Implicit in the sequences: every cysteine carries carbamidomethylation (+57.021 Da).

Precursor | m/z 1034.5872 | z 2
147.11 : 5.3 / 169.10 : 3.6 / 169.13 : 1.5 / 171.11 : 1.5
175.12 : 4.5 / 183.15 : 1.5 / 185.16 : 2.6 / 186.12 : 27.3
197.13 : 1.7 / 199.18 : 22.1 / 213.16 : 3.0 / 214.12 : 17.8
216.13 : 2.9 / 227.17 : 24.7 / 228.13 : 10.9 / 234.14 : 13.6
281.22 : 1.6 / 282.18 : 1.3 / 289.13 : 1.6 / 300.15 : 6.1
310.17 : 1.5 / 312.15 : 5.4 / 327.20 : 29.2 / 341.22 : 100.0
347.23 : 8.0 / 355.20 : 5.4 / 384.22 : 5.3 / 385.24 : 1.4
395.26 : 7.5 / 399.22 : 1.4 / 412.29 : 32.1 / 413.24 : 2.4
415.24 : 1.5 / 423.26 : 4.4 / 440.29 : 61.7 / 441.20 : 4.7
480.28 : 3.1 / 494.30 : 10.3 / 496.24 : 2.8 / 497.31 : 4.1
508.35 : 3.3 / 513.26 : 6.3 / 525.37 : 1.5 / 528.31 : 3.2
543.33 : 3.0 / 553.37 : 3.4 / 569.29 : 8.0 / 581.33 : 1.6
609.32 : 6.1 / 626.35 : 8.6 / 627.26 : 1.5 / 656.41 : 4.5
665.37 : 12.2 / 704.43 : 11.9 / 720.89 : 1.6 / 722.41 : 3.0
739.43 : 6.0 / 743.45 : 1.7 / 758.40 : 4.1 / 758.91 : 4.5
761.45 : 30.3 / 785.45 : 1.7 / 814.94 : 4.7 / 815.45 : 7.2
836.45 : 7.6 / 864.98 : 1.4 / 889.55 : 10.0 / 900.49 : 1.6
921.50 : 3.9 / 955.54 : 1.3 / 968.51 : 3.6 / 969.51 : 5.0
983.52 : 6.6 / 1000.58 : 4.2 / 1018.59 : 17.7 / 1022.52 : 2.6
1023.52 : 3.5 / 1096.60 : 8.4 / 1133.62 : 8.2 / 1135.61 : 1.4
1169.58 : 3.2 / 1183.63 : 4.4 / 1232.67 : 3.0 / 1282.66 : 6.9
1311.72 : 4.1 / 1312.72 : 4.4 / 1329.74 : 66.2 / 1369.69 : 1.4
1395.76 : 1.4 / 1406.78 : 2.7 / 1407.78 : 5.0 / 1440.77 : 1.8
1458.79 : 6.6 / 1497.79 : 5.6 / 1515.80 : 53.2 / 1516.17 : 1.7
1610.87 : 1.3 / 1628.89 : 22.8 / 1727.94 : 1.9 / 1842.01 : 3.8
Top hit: IINVIGEPVDEKGPIFLSK (99%)
Modifications: none
Formula: C96H158N22O28
Monoisotopic mass: 2067.1616 Da
Error: -0.8 ppm
Intensity explained: 83%
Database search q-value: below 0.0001
Protein match: ATP synthase subunit beta (atpB, B7FS46)
Residues: 111-129
Organism: Phaeodactylum tricornutum
Precursor neutral mass: 2067.160 Da
Residues the ladder does not order: P14-I15
Interpreted peaks: 147.11 [y1], 169.13 [int PV-CO], 171.11 [int IG], 185.16 [int VI-CO], 186.12 [int KG], 197.13 [int PV], 199.18 [a2], 213.16 [int VI], 214.12 [int NV], 216.13 [y2-H2O], 227.17 [b2], 228.13 [int IN], 234.14 [y2], 300.15 [int IGE], 312.15 [int PVD], 327.20 [int INV], 341.22 [b3], 347.23 [y3], 384.22 [int NVIG], 399.22 [int VIGE], 412.29 [a4], 415.24 [int GPIF], 423.26 [b4-NH3], 440.29 [b4], 441.20 [int EPVD], 494.30 [y4], 525.37 [a5], 553.37 [b5], 569.29 [int PVDEK], 665.37 [y12^2], 704.43 [y6], 720.89 [y13-H2O^2], 722.41 [b7-NH3], 739.43 [b7], 743.45 [y7-H2O], 758.40 [y14^2], 758.91 [y14^2 iso1], 761.45 [y7], 814.94 [y15^2], 815.45 [y15^2 iso1], 889.55 [y8], 921.50 [y17^2], 1000.58 [y9-H2O], 1018.59 [y9], 1133.62 [y10], 1232.67 [y11], 1311.72 [y12-H2O], 1312.72 [y12-NH3], 1329.74 [y12], 1440.77 [y13-H2O], 1458.79 [y13], 1497.79 [y14-H2O], 1515.80 [y14], 1610.87 [y15-H2O], 1628.89 [y15], 1727.94 [y16], 1842.01 [y17]

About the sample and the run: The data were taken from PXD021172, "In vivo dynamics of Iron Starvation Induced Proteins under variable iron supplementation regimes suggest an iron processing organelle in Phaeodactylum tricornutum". The sample is from Phaeodactylum tricornutum. Conditions of this sample: material: cells. Digestion: trypsin. Mass spectrometer used: Q Exactive Plus.